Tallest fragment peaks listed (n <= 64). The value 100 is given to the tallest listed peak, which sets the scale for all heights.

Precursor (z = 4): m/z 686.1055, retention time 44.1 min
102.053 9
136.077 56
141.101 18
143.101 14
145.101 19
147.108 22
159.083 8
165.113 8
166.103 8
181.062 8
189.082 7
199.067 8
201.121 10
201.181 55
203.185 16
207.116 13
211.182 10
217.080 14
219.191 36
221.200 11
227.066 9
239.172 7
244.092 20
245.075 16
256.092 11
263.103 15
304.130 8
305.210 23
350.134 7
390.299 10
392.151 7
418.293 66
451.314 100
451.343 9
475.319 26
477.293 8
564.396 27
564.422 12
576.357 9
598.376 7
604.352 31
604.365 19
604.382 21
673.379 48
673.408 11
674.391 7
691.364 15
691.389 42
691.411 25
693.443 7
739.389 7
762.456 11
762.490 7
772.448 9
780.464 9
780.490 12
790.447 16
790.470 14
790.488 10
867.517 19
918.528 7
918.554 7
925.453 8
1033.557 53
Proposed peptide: (itraq8)-LGESVQDLSSFDEYSSELK(itraq8) - very high
Modifications: an iTRAQ 8-plex tag on the N-terminus and an iTRAQ 8-plex tag on K19 | Formula: C106[13C]14H189N27[15N]2O43 | Calculated mass: 2740.3904 Da | Matched intensity: 55% | Bonds covered: 12 of 18 | Protein match: V-type proton ATPase subunit H (ATP6V1H, A0ABI7XEG8) | Position in protein: 342-360 | Species: Felis catus | Order taken from the database: L8-Y14
Matched peaks:
imm. E 102.053
imm. Y 136.077
int ES 217.080
int DE-H2O 227.066
int QD 244.092
int DE 245.075
int FD 263.103
whole tag 305.210
int SFD 350.134
a1 390.299
b1 418.293
y1 451.314
b2 475.319
y2 564.396
a3 576.357
b3 604.365
b4-H2O 673.379
b4 691.389
y3 693.443
y4-H2O 762.456
b5-H2O 772.448
y4 780.464
b5 790.470
y5 867.517
b6 918.528
b7 1033.557

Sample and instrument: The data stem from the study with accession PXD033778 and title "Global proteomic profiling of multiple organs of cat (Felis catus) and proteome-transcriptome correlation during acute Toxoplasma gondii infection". Derived from Felis catus. Conditions of this sample: time: 7 days post-infection. Enzyme used for proteolysis: trypsin. Data acquired on TripleTOF 5600.